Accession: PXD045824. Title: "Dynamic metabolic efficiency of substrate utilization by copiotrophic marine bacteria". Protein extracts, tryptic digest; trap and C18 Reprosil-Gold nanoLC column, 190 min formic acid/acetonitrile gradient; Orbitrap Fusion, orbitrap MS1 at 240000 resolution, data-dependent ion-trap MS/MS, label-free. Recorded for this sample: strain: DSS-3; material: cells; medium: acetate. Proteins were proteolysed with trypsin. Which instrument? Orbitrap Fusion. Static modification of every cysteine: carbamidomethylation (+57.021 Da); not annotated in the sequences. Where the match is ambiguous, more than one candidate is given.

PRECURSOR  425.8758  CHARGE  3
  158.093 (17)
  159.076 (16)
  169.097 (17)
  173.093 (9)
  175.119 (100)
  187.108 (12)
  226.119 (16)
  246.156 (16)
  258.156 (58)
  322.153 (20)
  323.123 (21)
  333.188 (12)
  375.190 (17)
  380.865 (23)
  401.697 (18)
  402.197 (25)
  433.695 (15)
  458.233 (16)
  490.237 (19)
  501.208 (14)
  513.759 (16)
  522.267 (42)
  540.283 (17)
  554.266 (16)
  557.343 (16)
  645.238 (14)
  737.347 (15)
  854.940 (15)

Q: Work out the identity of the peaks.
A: {"175.119": "y(1) +R", "322.153": "y(2) +M(ox)", "433.695": "y(7)^2+", "490.237": "y(8)^2+ +I", "554.266": "y(9)^2+ +Q", "402.197": "y(10)^3+ +P", "169.097": "b(2) +AP", "158.093": "y(1)-NH3", "258.156": "y(2)-CH4SO", "401.697": "y(7)-CH4SO^2+", "522.267": "y(9)-CH4SO^2+"}

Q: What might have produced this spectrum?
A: APQISADRDM(ox)R
Conf.: 0.95
Also possible: none